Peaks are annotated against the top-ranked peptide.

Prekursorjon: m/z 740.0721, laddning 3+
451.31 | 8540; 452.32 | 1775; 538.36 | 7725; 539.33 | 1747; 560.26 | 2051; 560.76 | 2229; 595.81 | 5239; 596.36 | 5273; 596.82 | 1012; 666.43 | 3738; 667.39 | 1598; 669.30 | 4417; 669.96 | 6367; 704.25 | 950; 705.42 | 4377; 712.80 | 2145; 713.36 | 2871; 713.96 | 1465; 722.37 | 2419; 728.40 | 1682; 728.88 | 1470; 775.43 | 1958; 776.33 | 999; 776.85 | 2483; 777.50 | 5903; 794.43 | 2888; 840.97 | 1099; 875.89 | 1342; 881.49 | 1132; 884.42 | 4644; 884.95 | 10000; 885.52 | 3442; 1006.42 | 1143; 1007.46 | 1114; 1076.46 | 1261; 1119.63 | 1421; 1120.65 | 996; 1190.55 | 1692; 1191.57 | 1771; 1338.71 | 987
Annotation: 451.31 (y1+ +K(tmtpro)); 538.36 (y2+ +S); 666.43 (y3+ +Q); 794.43 (y5+ +GA); 881.49 (y6+ +S); 1006.42 (b6+); 1119.63 (b7+ +L); 560.76 (b7++); 1190.55 (b8+ +A); 595.81 (b8++); 669.30 (b9++ +F); 713.36 (b10++ +S); 776.85 (b12++ +GA); 840.97 (b13++ +Q); 884.95 (b14++ +S); 452.32 (y1+ iso1); 539.33 (y2+ iso1); 1120.65 (b7+ iso1)
Sequences that fit:
1) (tmtpro)-QFDDPVLAFSGAQSK(tmtpro) - high, 99%
Modified residues: a TMTpro tag on the N-terminus and a TMTpro tag on K15
Chemical formula: C88[13C]14H158N20[15N]4O30
Theoretical neutral mass: 2217.1927 Da
Explained intensity: 53%
Bonds covered: 8 of 14
Protein match: Secreted protein (KY5_7046c, A0A291QKR1)
Protein positions: 111-125
Taxon: Streptomyces formicae
Precursor neutral mass: 2217.194 Da
Stretches of unproven order: Q1-V6, G11-A12

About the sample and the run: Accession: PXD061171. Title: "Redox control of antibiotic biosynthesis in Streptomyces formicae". The specimen is from Streptomyces formicae. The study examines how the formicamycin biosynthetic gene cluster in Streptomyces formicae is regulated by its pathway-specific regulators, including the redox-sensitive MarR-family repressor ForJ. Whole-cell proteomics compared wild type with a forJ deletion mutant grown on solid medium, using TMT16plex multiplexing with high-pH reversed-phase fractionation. Conditions of this sample: material: whole-cell biomass; medium: SFM agar; time: 5 days growth. Protein digestion was performed with trypsin. Instrument: Orbitrap Eclipse (fragmentation by CID). Low-resolution MS/MS; allow 0.5 m/z on fragment masses.